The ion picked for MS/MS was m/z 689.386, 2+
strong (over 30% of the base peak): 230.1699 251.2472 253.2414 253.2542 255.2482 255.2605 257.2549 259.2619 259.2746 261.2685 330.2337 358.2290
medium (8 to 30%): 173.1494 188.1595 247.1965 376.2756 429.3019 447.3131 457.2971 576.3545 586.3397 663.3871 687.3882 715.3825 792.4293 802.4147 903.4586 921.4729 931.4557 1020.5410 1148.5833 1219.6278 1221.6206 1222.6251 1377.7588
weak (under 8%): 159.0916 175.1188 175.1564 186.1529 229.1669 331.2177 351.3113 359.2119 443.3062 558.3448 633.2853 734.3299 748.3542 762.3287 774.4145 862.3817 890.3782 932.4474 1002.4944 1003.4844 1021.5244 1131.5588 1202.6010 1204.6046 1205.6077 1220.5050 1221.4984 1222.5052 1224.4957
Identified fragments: 230.1699 (whole tag), 330.2337 (a1), 358.2290 (b1), 376.2756 (y1), 429.3019 (a2), 447.3131 (y2), 457.2971 (b2), 558.3448 (a3), 576.3545 (y3), 586.3397 (b3), 663.3871 (y4), 687.3882 (a4), 715.3825 (b4), 774.4145 (y5-H2O), 792.4293 (y5), 802.4147 (b5), 903.4586 (y6-H2O), 921.4729 (y6), 931.4557 (b6), 1002.4944 (b7), 1020.5410 (y7), 1377.7588 (prec)
ID: (tmt)-QVEESEAK(tmt) (firm)
Chemical formula: C53[13C]8H102N12[15N]2O21
Monoisotopic mass: 1376.7553 Da
Explained intensity: 32%
Bonds covered: 7 of 7
Precursor neutral mass: 1376.757 Da
Order taken from the database: none

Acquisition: The analysed material came from Mytilus galloprovincialis. Sample details: material: oocytes; multiplexed conditions: seawater control, DMSO 1.5 M, ethylene glycol 1.5 M, each cryoprotectant with flash freezing or monitored slow freezing; fraction: 1. Enzyme used for proteolysis: trypsin. Spectrometer: LTQ Orbitrap Elite.